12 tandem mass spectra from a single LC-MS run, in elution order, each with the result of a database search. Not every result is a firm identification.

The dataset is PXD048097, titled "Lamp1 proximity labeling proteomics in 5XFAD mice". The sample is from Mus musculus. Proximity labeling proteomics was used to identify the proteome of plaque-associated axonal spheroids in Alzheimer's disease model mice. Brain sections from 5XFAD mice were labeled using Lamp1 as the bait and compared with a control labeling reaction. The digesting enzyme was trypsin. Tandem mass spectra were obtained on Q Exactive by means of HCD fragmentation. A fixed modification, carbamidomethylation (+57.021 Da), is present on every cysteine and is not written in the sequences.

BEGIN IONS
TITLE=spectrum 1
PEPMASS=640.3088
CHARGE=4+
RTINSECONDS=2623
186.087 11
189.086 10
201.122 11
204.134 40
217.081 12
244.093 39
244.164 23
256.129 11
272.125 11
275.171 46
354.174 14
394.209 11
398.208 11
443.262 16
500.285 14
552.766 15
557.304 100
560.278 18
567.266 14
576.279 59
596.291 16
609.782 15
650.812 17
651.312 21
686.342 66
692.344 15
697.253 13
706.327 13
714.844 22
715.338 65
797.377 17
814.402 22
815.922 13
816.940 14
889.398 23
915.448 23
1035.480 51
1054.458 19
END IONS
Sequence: SEGHEEK[+27.9949]PLPPAQSQTQEGGPAAGK
ID confidence: 0.45
Other possibilities: S[+27.9949]EGHEEKPLPPAQSQTQEGGPAAGK (confidence 0.15); [+27.9949]-SEGHEEKPLPPAQSQTQEGGPAAGK (confidence 0.15)
Measured neutral mass: 2557.206 Da
Assignments (best match):
189.086 a2
204.134 y2
217.081 b2
244.093 int(EGG)
275.171 y3
394.209 int(PPAQ)
443.262 y5
500.285 y6
557.304 y7
650.812 b12²⁺
651.312 b12²⁺ isotope
686.342 y8
706.327 b13-NH3²⁺
714.844 b13²⁺
797.377 y9-NH3
814.402 y9
915.448 y10
1035.480 b9

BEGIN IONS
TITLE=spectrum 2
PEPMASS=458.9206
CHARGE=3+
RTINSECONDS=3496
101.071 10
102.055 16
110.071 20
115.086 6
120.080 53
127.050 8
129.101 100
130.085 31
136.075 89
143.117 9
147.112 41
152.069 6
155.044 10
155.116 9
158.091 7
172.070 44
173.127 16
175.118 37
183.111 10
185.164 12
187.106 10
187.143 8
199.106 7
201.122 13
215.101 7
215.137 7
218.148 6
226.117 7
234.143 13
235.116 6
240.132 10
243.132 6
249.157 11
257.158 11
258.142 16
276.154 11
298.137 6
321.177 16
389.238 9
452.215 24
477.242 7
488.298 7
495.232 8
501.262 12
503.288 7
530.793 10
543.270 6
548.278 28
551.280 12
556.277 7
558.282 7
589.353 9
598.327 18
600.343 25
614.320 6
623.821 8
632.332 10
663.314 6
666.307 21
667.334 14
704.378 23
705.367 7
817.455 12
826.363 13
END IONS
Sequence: KAN[+0.9840]DKLDTVLEK
ID confidence: 0.85
Precursor error: -0.2 ppm
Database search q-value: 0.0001
Organism: Mus musculus
Measured neutral mass: 1373.740 Da
Stretches of unproven order: A2-N3, D4-K5
Assignments:
102.055 imm. E
129.101 y1-H2O
130.085 y1-NH3
147.112 y1
183.111 b2-NH3
258.142 y2-H2O
276.154 y2
298.137 b3-NH3
389.238 y3
488.298 y4
530.793 y9²⁺
558.282 b5
589.353 y5
623.821 y11²⁺
704.378 y6
817.455 y7

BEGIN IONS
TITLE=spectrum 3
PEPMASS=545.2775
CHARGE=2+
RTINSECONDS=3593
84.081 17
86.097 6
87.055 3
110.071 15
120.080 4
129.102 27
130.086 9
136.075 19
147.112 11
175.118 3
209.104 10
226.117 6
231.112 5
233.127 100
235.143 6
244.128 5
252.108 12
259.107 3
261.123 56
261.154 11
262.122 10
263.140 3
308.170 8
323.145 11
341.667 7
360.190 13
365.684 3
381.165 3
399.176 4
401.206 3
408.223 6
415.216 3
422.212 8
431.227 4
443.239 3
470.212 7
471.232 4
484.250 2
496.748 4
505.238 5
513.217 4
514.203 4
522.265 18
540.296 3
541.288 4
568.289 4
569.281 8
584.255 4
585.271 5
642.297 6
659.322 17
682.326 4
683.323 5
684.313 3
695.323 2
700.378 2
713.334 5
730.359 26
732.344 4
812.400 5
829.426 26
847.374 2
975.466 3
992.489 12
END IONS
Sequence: PYVAHNFNK
ID confidence: 0.99
Precursor error: +0.1 ppm
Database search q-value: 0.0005
Measured neutral mass: 1088.540 Da
Stretches of unproven order: none
Assignments:
84.081 imm. K-NH3
87.055 imm. N
110.071 imm. H
120.080 imm. F
129.102 y1-H2O
130.086 y1-NH3
136.075 imm. Y
147.112 y1
209.104 int(AH)
233.127 a2
235.143 int(YV-CO)
244.128 y2-NH3
252.108 int(HN)
261.123 b2
261.154 y2
263.140 int(YV)
308.170 int(VAH)
323.145 int(AHN)
341.667 b6²⁺
360.190 b3
365.684 y6²⁺
399.176 int(HNF)
408.223 y3
415.216 y7²⁺
422.212 int(VAHN)
431.227 b4
470.212 int(AHNF)
471.232 int(YVAH)
496.748 y8²⁺
505.238 y4-NH3
513.217 int(HNFN)
522.265 y4
568.289 b5
642.297 y5-NH3
659.322 y5
682.326 b6
713.334 y6-NH3
730.359 y6
812.400 y7-NH3
829.426 y7
975.466 y8-NH3
992.489 y8

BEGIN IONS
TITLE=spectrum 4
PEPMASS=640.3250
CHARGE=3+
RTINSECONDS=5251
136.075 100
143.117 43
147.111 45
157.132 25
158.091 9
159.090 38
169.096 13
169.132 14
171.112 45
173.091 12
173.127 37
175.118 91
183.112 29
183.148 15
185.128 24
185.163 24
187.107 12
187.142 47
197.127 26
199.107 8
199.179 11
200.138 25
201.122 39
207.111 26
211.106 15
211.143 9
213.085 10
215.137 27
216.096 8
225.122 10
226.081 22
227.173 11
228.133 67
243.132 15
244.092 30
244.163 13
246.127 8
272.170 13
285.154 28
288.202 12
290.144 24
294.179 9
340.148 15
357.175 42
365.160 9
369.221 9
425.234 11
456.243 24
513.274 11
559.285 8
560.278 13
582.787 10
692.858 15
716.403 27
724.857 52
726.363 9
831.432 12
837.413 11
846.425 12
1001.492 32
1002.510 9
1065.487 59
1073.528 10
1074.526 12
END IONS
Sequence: LNEIGLNVSM[+15.9949]DGQLKDR at M+1
ID confidence: 0.90
Other possibilities: LNEIGLN[+0.9840]VSM[+15.9949]DGQLKDR (confidence 0.10)
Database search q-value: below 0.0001
Measured neutral mass: 1917.953 Da (M+1 peak)
Stretches of unproven order: L1-N2, G5-N7, S9-M10, G12-K15
Assignments (best match):
158.091 y1-NH3
175.118 y1
200.138 a2
211.106 b2-NH3
228.133 b2
285.154 int(GLN)
290.144 y2
340.148 b3-NH3
357.175 b3
582.787 y10²⁺
692.858 y13-CH4SO²⁺
716.403 y6
724.857 y13²⁺
831.432 y7
837.413 y15-NH3²⁺
1001.492 y9-CH4SO
1065.487 y9

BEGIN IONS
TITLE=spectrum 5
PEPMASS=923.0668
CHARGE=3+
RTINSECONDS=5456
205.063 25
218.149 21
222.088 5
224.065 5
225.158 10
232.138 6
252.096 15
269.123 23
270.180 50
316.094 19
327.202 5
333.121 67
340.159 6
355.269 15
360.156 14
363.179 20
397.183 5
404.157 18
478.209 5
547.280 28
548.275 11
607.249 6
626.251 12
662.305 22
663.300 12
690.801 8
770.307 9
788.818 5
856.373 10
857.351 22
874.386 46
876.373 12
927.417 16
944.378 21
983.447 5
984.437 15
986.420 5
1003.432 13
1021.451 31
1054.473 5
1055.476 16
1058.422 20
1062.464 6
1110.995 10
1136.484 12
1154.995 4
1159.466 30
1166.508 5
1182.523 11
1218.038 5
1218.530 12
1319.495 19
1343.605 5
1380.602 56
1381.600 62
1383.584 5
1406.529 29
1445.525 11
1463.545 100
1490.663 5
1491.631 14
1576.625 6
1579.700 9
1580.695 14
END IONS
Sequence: M[+15.9949]GQAGSTISN[+0.9840]SHAQPFDFPDDSQNAK
ID confidence: 0.85
Other possibilities: M[+15.9949]GQAGSTISNSHAQ[+0.9840]PFDFPDDSQNAK (confidence 0.10)
Precursor error: -1.5 ppm
Organism: Mus musculus
Measured neutral mass: 2766.179 Da
Stretches of unproven order: M1-G2, G5-I8, S9-H12, A13-Q14, P15-F16, P19-D20, S22-N24, A25-K26
Assignments (best match):
205.063 b2
218.149 y2
269.123 b3-CH4SO
316.094 b3-NH3
333.121 b3
340.159 b4-CH4SO
360.156 int(PFD)
397.183 b5-CH4SO
404.157 b4
547.280 y5
662.305 y6
690.801 y12²⁺
856.373 y8-H2O
857.351 y8-NH3
874.386 y8
1003.432 y18²⁺
1021.451 y9
1136.484 y10
1182.523 y22²⁺
1218.038 y23²⁺
1218.530 y23²⁺ isotope
1380.602 y12
1381.600 y12 isotope
1490.663 y13-H2O
1491.631 y13-NH3
1579.700 y14
1580.695 y14 isotope

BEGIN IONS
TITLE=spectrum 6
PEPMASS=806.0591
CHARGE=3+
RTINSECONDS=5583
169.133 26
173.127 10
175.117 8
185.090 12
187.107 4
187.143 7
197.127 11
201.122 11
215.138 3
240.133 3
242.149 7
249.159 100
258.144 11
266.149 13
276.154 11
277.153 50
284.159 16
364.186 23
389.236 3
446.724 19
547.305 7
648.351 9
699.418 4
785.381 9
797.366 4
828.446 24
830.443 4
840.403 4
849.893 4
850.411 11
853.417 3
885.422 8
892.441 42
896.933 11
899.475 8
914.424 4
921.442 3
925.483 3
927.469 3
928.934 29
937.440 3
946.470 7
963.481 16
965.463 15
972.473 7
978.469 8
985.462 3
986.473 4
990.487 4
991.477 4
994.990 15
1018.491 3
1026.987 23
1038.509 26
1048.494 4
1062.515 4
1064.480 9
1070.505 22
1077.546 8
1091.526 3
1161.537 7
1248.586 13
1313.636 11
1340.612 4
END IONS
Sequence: unassigned
Measured neutral mass: 2415.155 Da

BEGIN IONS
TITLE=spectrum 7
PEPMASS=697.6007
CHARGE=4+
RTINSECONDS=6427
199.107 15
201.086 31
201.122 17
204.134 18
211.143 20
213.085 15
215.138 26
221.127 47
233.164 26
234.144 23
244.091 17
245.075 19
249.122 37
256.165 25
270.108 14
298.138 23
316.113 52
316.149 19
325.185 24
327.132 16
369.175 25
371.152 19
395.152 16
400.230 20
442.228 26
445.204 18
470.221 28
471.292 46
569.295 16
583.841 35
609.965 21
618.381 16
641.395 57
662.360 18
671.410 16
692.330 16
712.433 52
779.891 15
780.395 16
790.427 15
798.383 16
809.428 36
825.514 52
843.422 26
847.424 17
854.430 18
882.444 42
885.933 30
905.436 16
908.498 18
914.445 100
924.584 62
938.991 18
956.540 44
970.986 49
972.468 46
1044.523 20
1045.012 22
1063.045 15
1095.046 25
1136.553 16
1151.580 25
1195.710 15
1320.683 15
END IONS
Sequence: LAAEDVTFIGPDTHAIQAM[+15.9949]GDK[+14.0157]IESK
ID confidence: 0.30
Other possibilities: LAAEDVTFIGPDTHAIQAM[+15.9949]GDKIE[+14.0157]SK (confidence 0.05)
Measured neutral mass: 2786.374 Da
Assignments (best match):
234.144 y2
256.165 b3
270.108 int(GPD)
298.138 int(DVT-H2O)
316.113 int(AED)
316.149 int(DVT)
371.152 int(GPDT)
609.965 y17³⁺
618.381 y5
779.891 y14²⁺
780.395 y14²⁺ isotope
790.427 y7
847.424 b8
882.444 y17-CH4SO²⁺
885.933 y16²⁺
905.436 y17-H2O²⁺
914.445 y17²⁺
938.991 y18-CH4SO²⁺
970.986 y18²⁺
1044.523 y19²⁺
1063.045 y20-CH4SO²⁺
1095.046 y20²⁺
1136.553 y10
1320.683 y12

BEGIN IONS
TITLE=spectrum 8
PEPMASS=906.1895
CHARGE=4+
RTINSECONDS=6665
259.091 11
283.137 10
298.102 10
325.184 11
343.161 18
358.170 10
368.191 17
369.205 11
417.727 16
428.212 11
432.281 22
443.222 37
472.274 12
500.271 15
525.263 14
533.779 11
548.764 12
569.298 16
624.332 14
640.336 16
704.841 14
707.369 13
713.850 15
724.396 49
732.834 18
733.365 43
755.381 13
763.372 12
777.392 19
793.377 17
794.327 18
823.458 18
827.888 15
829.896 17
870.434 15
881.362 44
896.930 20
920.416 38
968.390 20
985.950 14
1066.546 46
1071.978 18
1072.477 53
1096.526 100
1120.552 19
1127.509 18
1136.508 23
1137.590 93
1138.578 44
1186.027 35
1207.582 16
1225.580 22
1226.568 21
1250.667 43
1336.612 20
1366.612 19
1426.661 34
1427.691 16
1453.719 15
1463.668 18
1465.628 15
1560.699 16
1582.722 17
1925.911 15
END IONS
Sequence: LASGNPAIVQDAIVESSEGEATQQEPEHGEDTIAK at M+1
ID confidence: 0.90
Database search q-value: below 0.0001
Organism: Mus musculus
Measured neutral mass: 3620.729 Da (M+1 peak)
Stretches of unproven order: L1-N5, P6-I8, Q10-D11, S16-E18, G19-A21, T22-Q24, P26-E27, G29-D31, T32-K35
Assignments:
283.137 int(NPA)
343.161 int(VQD)
358.170 int(TQQ)
428.212 int(QDAI)
432.281 y4
443.222 b5
548.764 y10²⁺
624.332 int(PAIVQD)
707.369 b8-NH3
724.396 b8
732.834 y13-NH3²⁺
733.365 y7
823.458 b9
870.434 y8
920.416 y17²⁺
1066.546 b11
1071.978 y20²⁺
1072.477 y20²⁺ isotope
1096.526 y10
1120.552 b12-NH3
1127.509 y21-H2O²⁺
1136.508 y21²⁺
1137.590 b12
1186.027 y22²⁺
1207.582 prec³⁺
1225.580 y11
1250.667 b13
1336.612 y12-NH3
1463.668 y13-H2O
1582.722 y14

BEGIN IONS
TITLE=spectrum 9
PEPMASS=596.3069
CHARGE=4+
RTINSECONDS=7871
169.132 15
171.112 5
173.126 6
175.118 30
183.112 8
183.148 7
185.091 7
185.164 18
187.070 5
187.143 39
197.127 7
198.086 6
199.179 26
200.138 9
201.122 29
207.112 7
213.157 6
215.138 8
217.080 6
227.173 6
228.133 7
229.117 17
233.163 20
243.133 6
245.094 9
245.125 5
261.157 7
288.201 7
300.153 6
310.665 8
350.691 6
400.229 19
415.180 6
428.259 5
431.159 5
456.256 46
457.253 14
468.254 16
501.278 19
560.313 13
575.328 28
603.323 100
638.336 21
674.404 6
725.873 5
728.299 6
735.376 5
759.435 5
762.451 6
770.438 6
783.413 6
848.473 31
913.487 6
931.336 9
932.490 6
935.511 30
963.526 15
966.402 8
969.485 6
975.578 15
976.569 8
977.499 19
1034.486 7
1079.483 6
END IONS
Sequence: RGIEFPM[+15.9949]ADLDALSPIHTPQR at M+2
ID confidence: 0.98
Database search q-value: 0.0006
Organism: Mus musculus
Measured neutral mass: 2381.198 Da (M+2 peak)
Stretches of unproven order: R1-E4, M7-D11, A12-L13, P15-I16, P19-Q20
Assignments:
175.118 y1
300.153 int(GIE)
310.665 y5-H2O²⁺
350.691 b6²⁺
400.229 y3
415.180 int(ADLD)
428.259 a4
431.159 int(PM[+15.9949]AD)
456.256 b4
468.254 y8²⁺
501.278 y4
560.313 y10²⁺
575.328 a5
603.323 b5
638.336 y5
783.413 b7-CH4SO
848.473 y7
935.511 y8

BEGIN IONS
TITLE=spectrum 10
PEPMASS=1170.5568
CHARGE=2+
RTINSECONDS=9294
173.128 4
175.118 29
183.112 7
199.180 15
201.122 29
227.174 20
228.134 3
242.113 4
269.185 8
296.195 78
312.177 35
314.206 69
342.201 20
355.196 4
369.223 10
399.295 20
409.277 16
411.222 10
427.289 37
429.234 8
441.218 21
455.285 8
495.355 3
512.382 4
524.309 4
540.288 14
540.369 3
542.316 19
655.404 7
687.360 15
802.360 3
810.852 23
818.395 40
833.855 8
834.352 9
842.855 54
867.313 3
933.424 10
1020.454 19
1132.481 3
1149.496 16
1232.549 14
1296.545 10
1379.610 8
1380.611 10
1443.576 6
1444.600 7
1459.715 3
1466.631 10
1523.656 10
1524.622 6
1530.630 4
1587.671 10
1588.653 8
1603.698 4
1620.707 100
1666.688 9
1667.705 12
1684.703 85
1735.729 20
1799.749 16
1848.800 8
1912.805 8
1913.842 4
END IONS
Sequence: ISLLLDPGSFM[+15.9949]ESDMFVEHR at M+1
ID confidence: 0.99
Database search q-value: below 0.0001
Organism: Mus musculus
Measured neutral mass: 2339.099 Da (M+1 peak)
Stretches of unproven order: I1-S2, P7-G8, S9-M11
Assignments:
173.128 a2
175.118 y1
183.112 b2-H2O
199.180 int(LL-CO)
201.122 b2
227.174 int(LL)
242.113 int(PGS)
296.195 b3-H2O
312.177 y2
314.206 b3
342.201 int(LLD)
399.295 a4
409.277 b4-H2O
427.289 b4
441.218 y3
455.285 int(LLLD)
512.382 a5
540.288 y4
540.369 b5
655.404 b6
687.360 y5
810.852 y14-CH4SO²⁺
818.395 y6
833.855 y14-H2O²⁺
834.352 y14-NH3²⁺
842.855 y14²⁺
933.424 y7
1020.454 y8
1132.481 y9-NH3
1149.496 y9
1466.631 y12-CH4SO
1523.656 y13-CH4SO
1530.630 y12
1620.707 y14-CH4SO
1666.688 y14-H2O
1667.705 y14-H2O isotope
1684.703 y14
1735.729 y15-CH4SO
1799.749 y15
1912.805 y16

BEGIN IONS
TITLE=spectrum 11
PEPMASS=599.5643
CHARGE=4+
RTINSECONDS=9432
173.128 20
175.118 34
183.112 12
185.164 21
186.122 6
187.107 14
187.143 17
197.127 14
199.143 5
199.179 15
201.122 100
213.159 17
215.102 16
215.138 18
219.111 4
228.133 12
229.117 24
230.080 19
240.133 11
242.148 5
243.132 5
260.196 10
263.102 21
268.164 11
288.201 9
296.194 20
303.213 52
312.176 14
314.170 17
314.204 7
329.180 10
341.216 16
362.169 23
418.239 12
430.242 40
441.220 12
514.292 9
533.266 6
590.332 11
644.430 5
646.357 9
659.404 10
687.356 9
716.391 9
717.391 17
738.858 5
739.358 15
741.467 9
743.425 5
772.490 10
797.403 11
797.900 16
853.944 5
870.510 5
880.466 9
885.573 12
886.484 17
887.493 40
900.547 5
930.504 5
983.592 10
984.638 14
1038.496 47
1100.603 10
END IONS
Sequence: DLFDVVIVQAEKPNFFN[+0.9840]DKR
ID confidence: 0.85
Precursor error: +2.6 ppm
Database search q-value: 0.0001
Measured neutral mass: 2394.228 Da
Stretches of unproven order: D1-L2, F3-V6, V8-A10, E11-K12, P13-F16
Assignments:
175.118 y1
201.122 a2
229.117 b2
303.213 y2
314.170 int(DVV)
329.180 int(AEK)
341.216 int(IVQ)
362.169 int(FDV)
418.239 y3
533.266 y4
738.858 y12-H2O²⁺
739.358 y12-NH3²⁺
797.403 y13²⁺
797.900 y13²⁺ isotope
853.944 y14²⁺
1038.496 y8
1100.603 b10

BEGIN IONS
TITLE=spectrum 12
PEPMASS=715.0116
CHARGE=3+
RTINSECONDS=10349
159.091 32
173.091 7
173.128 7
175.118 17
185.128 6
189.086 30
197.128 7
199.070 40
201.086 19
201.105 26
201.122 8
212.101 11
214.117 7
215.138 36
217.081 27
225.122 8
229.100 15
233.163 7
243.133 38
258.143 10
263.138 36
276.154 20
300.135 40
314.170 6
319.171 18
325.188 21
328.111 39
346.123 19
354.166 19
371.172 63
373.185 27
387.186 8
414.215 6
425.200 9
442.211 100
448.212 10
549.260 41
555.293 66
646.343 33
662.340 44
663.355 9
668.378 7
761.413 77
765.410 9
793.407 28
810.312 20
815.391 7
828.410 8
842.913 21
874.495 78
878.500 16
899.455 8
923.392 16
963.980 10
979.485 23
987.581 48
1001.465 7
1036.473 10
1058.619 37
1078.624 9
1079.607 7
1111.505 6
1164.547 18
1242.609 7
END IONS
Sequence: DTELAEELLQWFLQEEK + a sodium ion in place of a proton (+21.982 Da) (site open)
ID confidence: 0.90
Measured neutral mass: 2142.013 Da
Assignments:
159.091 imm. W
189.086 a2
199.070 b2-H2O
217.081 b2
258.143 y2-H2O
276.154 y2
314.170 int(ELA)
328.111 b3-H2O
346.123 b3
387.186 y3-H2O
646.343 y5
793.407 y6
810.312 b7
842.913 y13²⁺
899.455 y14²⁺
923.392 b8
963.980 y15²⁺
979.485 y7
1036.473 b9
1164.547 b10